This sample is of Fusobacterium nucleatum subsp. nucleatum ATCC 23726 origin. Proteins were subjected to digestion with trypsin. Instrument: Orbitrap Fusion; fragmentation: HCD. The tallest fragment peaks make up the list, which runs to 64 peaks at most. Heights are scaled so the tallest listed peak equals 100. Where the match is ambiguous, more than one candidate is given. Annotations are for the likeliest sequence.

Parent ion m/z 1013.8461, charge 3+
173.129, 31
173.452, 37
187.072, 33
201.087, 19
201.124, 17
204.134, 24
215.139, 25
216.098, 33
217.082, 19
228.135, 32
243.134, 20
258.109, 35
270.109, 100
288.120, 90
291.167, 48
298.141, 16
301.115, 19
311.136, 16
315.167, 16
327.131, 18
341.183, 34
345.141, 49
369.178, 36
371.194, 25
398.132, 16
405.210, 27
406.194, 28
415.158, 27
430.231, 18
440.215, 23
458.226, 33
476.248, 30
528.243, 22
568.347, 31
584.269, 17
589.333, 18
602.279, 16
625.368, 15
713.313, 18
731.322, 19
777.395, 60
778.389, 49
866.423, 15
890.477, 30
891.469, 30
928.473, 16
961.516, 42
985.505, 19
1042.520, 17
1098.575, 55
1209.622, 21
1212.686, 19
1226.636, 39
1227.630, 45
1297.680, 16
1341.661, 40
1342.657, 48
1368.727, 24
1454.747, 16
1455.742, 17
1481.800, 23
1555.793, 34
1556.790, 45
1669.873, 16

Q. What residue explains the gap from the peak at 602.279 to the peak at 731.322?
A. Taking the difference yields 129.043, in agreement with glutamate (E), residue mass 129.043.

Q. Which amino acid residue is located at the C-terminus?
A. It is lysine (K).

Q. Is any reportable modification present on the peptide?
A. Modifications to report: none.

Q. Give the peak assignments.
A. 270.11 [b3-H2O], 288.12 [b3], 777.40 [y8], 1098.58 [y11], 345.14 [SGAE internal], 1342.66 [y14 M+1], 291.17 [y3], 1556.79 [y16 M+1], 1227.63 [y13 M+1], 961.52 [y10], 1341.66 [y14], 1226.64 [y13], 369.18 [b4-H2O], 258.11 [GAE internal], 1555.79 [y16], 216.10 [SGA internal], 187.07 [b2], 228.14 [IN internal], 173.13 [TV-CO internal], 476.25 [y5], 890.48 [y9], 405.21 [y4], 415.16 [NNGE internal], 215.14 [IT internal], 371.19 [GAEI internal], 243.13 [EI internal], 217.08 [DT internal], 301.12 [NGE internal], 731.32 [b8], 201.09 [AE internal], 713.31 [b8-H2O], 589.33 [y6], 201.12 [TV internal], 584.27 [b7-H2O], 1455.74 [y15 M+1], 1454.75 [y15], 602.28 [b7], 315.17 [VSGA internal]

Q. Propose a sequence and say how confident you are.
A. ADTVSGAEIINNGEITIDGAHAIGMLANGSK [high, 90%]

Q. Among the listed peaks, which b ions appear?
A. b2, b3, b7 and b8.